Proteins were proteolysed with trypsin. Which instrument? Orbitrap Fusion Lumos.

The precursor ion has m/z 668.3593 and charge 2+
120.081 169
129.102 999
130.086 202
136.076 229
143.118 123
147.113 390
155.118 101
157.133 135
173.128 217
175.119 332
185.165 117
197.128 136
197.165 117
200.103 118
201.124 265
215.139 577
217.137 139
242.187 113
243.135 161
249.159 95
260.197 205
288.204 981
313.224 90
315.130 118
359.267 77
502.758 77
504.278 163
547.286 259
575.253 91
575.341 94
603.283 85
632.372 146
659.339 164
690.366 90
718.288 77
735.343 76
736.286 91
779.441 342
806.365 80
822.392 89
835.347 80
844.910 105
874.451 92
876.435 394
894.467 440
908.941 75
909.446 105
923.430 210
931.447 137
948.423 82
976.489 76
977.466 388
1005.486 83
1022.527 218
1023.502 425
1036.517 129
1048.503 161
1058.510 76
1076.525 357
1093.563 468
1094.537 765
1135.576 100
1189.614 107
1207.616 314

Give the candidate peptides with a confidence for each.
KLAFGEDSEVIK
Probability: 99%

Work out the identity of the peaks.
147.113 -> y1, 260.197 -> y2, 359.267 -> y3, 575.341 -> y5, 690.366 -> y6, 876.435 -> y8, 1023.502 -> y9, 1094.537 -> y10, 1207.616 -> y11, 242.187 -> b2, 313.224 -> b3, 977.466 -> b9, 1076.525 -> b10, 1189.614 -> b11, 129.102 -> y1-H2O, 130.086 -> y1-NH3, 1005.486 -> y9-H2O, 1058.510 -> b10-H2O, 120.081 -> imm F

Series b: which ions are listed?
b2, b3, b9, b10 and b11.